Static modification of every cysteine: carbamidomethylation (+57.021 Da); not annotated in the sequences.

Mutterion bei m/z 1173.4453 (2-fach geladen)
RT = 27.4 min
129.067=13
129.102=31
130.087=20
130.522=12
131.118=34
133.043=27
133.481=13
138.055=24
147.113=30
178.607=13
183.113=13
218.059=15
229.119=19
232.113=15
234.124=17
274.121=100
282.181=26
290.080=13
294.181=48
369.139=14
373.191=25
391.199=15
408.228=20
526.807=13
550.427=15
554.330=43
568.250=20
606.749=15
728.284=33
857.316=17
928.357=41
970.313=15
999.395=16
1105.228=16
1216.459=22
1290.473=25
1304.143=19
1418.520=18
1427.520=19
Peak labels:
147.113: y_1+
294.181: y_2+
408.228: y_3+
568.250: y_4+
728.284: y_5+
857.316: y_6+
928.357: y_7+
999.395: y_8+
1290.473: y_10+
1427.520: y_11+
274.121: b_2+
373.191: b_3+
1216.459: b_9+
1418.520: b_11+
129.102: y_1-H2O+
130.087: y_1-NH3+
391.199: y_3-NH3+
229.119: internal VE
290.080: internal EC
133.043: immonium C(cam)
Sequences that fit:
- LCVEEQCHCMAAECCNFK (confidence 99%)
Elemental formula: C92H144N28O32S6; Theoretical neutral mass: 2344.8826 Da; Precursor error: -2.8 ppm; Protein: Complement C5 isoform X1 (c5, A0A1S3PRG9); Position in protein: 1534-1551; Neutral mass: 2344.876 Da; Order taken from the database: L1-C2, E4-C7

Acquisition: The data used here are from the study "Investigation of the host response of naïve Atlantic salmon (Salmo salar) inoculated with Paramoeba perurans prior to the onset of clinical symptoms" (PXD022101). Organism(s): Salmo salar. The sample: material: blood serum. Protein digestion was performed with trypsin. Mass spectrometer Q Exactive, fragmentation HCD.